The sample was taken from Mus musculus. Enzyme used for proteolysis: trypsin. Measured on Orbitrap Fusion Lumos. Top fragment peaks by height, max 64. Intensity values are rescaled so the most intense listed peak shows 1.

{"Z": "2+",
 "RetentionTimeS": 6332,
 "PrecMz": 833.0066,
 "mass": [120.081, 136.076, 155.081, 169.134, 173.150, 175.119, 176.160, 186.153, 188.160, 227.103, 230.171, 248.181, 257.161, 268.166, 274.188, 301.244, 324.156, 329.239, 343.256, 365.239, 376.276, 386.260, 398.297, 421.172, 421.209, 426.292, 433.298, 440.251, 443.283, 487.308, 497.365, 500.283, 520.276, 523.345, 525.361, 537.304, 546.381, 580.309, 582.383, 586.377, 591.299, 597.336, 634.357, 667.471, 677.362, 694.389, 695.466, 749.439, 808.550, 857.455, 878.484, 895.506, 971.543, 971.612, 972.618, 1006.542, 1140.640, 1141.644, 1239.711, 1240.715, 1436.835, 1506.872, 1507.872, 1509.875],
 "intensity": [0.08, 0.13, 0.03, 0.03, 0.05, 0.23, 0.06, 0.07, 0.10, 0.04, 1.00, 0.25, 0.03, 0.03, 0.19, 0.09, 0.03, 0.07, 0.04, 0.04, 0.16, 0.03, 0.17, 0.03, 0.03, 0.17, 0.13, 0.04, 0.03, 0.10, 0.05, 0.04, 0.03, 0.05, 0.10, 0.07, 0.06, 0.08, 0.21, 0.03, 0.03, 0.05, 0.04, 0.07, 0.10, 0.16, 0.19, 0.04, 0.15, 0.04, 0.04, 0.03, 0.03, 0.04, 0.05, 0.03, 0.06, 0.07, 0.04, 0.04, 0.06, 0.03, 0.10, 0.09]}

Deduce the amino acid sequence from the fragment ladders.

The neutral mass of the precursor (m/z 833.0066, 2+) is 1663.999 Da.

y ladder, read from the C-terminal end, beginning with water plus a proton (19.018):
y1 376.276: +357.258 = K(+229.16)
y2 433.298: +57.022 = G
y3 546.381: +113.083 = L/I
What remains between the final y ion and the whole peptide (MH+)? 1118.62 = residues left unassigned

b series, read from the N-terminus, beginning at a proton (1.007):
b1 329.239: +328.232 = V with the terminal +229.16
b2 386.260: +57.021 = G
b3 487.308: +101.048 = T
b4 586.377: +99.069 = V
b5 749.439: +163.062 = Y
b6 878.484: +129.045 = E
b7 1006.542: +128.058 = Q

b 1006.542 plus y 546.381 differs from the neutral mass plus two protons by 113.09 = L/I

The matching sequence is [+229.1629]-VGTVYEQLIGK[+229.1629], which has a calculated mass of 1663.991 Da. The steps do not tell L from I, so the letters chosen there are not shown by the ladders.

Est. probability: 99%
Peak annotations: 136.076 is immonium Y, 230.171 is intact tag, 301.244 is a1+, 329.239 is b1+, 376.276 is y1+, 386.260 is b2+, 433.298 is y2+, 487.308 is b3+, 546.381 is y3+, 586.377 is b4+, 749.439 is b5+, 878.484 is b6+, 1006.542 is b7+
Further peaks fit a co-eluting peptide: [+229.1629]-PVVGIIYPPPEVR, 2+, precursor 833.00. Ions: 175.119 is y1+, 274.188 is y2+, 426.292 is b2+, 500.283 is y4+, 525.361 is b3+, 582.383 is b4+, 597.336 is y5+, 694.389 is y6+, 695.466 is b5+, 808.550 is b6+, 857.455 is y7+, 971.612 is b7+, 1140.640 is y10+, 1239.711 is y11+